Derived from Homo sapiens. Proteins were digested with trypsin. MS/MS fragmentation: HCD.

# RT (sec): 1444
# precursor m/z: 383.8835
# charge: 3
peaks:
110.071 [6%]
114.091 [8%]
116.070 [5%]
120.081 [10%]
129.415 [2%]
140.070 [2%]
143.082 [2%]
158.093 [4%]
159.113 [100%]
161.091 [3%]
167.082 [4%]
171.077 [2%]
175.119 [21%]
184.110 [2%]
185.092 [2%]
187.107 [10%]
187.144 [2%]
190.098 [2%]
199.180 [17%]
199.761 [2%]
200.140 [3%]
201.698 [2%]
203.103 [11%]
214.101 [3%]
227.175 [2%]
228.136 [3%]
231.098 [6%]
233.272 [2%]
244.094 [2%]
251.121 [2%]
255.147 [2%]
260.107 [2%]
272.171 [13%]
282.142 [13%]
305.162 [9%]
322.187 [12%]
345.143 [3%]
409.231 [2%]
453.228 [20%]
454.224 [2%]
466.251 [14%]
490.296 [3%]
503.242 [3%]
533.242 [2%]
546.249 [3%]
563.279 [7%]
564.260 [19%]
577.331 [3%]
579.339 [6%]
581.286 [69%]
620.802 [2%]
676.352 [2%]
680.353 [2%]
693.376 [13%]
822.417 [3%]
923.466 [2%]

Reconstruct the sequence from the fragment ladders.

The neutral mass calculated from the precursor m/z 383.8835 and charge 3+ is 1148.629 Da.

With water plus a proton (19.018) as the starting point, the y ladder from the C-terminus reads:
y1 175.119: +156.101 = R
y2 272.171: +97.052 = P
y3 409.231: +137.060 = H
y4 466.251: +57.020 = G
y5 579.339: +113.088 = L/I
y6 693.376: +114.037 = N
y7 822.417: +129.041 = E
y8 923.466: +101.049 = T
The last y ion falls 226.17 short of MH+, which corresponds to tentatively L/I + L/I

Putting the steps together: [gap 226.17]TENLGHPR. This is not a full sequence. Read L as L or I.

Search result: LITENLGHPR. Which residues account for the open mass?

226.17 = LI (calculated 226.168)
Peptide mass: 1148.630 Da (calculated).

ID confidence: 0.99
Marked peaks: 175.119 is y1 +R | 272.171 is y2 +P | 409.231 is y3 +H | 466.251 is y4 +G | 579.339 is y5 +L | 693.376 is y6 +N | 822.417 is y7 +E | 923.466 is y8 +T | 227.175 is b2 +LI | 158.093 is y1-NH3 | 255.147 is y2-NH3 | 676.352 is y6-NH3 | 453.228 is y8-H2O²⁺ | 199.180 is a2 | 110.071 is imm H